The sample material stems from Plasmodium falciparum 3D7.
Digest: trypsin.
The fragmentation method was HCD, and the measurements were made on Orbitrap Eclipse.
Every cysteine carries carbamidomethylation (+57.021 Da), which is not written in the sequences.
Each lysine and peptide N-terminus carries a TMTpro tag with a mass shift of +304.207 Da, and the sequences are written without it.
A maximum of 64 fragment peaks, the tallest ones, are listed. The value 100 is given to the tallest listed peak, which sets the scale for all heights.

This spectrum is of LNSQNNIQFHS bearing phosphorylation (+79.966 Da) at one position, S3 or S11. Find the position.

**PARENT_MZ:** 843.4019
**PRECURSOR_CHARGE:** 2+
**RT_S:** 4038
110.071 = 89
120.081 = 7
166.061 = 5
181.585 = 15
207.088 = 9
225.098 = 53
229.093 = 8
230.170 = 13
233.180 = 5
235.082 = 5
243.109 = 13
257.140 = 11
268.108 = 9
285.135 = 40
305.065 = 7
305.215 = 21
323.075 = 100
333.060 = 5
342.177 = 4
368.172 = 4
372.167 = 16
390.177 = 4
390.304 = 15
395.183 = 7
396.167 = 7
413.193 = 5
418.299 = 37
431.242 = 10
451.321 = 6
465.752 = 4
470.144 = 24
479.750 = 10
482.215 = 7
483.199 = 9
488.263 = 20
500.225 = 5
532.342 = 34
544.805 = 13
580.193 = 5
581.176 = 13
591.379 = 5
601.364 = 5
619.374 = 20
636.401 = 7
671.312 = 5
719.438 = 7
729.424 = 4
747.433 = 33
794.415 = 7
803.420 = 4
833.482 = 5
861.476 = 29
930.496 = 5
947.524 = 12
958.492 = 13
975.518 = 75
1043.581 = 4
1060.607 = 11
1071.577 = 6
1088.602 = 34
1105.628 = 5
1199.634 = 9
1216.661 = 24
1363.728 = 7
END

The ions y2 at 323.075, b6 at 975.518 and b7 at 1088.602 fit S11 and not S3. The peptide is LNSQNNIQFHS(ph), with the modification on S11.

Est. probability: 0.99
Fragment matches: 110.071 -> imm. H, 120.081 -> imm. F, 225.098 -> y2-H3PO4, 229.093 -> int(NN), 243.109 -> int(QN), 257.140 -> int(FH-CO), 285.135 -> int(FH), 305.065 -> y2-H2O, 305.215 -> intact tag, 323.075 -> y2, 342.177 -> int(NNI), 372.167 -> y3-H3PO4, 390.304 -> a1, 413.193 -> int(QFH), 418.299 -> b1, 470.144 -> y3, 500.225 -> y4-H3PO4, 532.342 -> b2, 580.193 -> y4-H2O, 581.176 -> y4-NH3, 591.379 -> a3, 601.364 -> b3-H2O, 619.374 -> b3, 719.438 -> a4, 729.424 -> b4-H2O, 747.433 -> b4, 794.415 -> precursor-H3PO4++, 833.482 -> a5, 861.476 -> b5, 947.524 -> a6, 958.492 -> b6-NH3, 975.518 -> b6, 1060.607 -> a7, 1071.577 -> b7-NH3, 1088.602 -> b7, 1199.634 -> b8-NH3, 1216.661 -> b8, 1363.728 -> b9